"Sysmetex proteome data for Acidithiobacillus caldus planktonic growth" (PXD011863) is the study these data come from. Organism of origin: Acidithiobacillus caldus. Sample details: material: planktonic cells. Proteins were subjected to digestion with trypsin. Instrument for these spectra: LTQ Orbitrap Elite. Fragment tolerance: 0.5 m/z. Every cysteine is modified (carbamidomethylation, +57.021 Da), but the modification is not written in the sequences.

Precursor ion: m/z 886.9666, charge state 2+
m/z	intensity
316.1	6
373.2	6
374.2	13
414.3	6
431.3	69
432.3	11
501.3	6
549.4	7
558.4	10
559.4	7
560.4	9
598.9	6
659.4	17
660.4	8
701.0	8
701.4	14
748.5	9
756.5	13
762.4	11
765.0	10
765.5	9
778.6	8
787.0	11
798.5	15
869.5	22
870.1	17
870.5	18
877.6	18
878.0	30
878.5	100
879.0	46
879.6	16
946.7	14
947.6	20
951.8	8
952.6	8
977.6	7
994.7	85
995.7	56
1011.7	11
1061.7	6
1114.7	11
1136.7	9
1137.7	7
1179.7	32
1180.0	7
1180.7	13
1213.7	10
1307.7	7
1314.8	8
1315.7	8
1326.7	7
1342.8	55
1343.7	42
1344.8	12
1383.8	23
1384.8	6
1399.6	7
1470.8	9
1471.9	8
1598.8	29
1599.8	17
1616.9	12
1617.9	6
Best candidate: MLQGFGQPVRVEGAQR
Estimated confidence: high
Elemental formula: C76H125N25O22S; Precursor mass error: +2.0 ppm; Matched intensity: 42%; Cleavages seen: 10 of 15; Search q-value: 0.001; From protein: 3-phosphoshikimate 1-carboxyvinyltransferase (aroA, A0A1E7YN69); Organism: Acidithiobacillus caldus; Neutral mass: 1771.919 Da; Order taken from the database: M1-L2, F5-Q7, P8-R10
Fragment annotation:
- 373.2: b3
- 374.2: y3
- 414.3: y4-NH3
- 431.3: y4
- 432.3: y4 isotope
- 549.4: a5
- 560.4: y5 or b5-NH3
- 659.4: y6
- 660.4: y6 isotope
- 701.0: y13++
- 762.4: b7
- 765.0: y14++
- 798.5: y7-NH3
- 878.0: precursor-H2O++
- 1011.7: y9
- 1114.7: b10
- 1213.7: b11
- 1326.7: y12-NH3
- 1342.8: b12
- 1343.7: y12
- 1344.8: y12 isotope
- 1383.8: y13-NH3
- 1384.8: y13-NH3 isotope
- 1399.6: b13
- 1470.8: b14
- 1471.9: b14 isotope
- 1598.8: b15
- 1599.8: b15 isotope